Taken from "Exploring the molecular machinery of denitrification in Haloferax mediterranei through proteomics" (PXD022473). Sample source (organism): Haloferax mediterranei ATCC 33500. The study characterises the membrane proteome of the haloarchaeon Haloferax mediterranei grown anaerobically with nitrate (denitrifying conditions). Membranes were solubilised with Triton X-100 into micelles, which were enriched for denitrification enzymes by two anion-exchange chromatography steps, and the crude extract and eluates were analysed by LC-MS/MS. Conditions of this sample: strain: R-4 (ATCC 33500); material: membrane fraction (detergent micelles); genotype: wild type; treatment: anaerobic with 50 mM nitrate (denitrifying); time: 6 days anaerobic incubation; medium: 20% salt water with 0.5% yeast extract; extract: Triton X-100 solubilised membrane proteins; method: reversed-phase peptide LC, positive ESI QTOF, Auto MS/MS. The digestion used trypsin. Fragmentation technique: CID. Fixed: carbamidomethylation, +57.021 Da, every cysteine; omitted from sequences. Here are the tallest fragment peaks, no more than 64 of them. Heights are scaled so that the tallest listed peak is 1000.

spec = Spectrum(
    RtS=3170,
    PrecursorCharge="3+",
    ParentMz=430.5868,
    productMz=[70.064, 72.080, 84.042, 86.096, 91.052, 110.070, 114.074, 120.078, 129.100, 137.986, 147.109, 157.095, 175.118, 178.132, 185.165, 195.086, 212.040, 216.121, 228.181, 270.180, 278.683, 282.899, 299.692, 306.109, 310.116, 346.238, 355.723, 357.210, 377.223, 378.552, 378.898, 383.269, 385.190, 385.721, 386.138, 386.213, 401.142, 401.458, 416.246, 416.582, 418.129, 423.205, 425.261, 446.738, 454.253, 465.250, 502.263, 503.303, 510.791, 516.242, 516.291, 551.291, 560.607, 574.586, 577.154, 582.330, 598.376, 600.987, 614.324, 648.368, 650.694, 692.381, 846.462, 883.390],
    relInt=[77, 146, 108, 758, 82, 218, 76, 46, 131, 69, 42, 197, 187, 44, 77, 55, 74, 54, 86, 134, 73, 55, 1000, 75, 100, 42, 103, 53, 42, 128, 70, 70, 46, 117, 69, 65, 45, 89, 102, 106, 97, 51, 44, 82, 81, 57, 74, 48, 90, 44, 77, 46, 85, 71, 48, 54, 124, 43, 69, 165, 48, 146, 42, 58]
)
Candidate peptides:
1. (+43.01)-LIIHGDPGIRR, probability 85%
Chemical formula: C56H96N20O15
Cleavages seen: 8 of 10
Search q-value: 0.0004
Protein: Uncharacterized protein (HFX_0661, I3R2C5)
Protein positions: 4-14
Protein's organism: Haloferax mediterranei
Neutral mass: 1288.739 Da
Residues whose order the peaks leave open: P7-G8, I9-R10
Assignments: 175.118 is y1; 598.376 is y5; 299.692 is y5++; 357.210 is y6++; 385.721 is y7++; 454.253 is y8++; 510.791 is y9++; 157.095 is b1; 270.180 is b2; 383.269 is b3; 692.381 is b6; 846.462 is b8; 386.213 is b7-H2O++; 129.100 is a1; 310.116 is int(HGD); 423.205 is int(IHGD); 70.064 is imm. P; 86.096 is imm. L/I; 110.070 is imm. H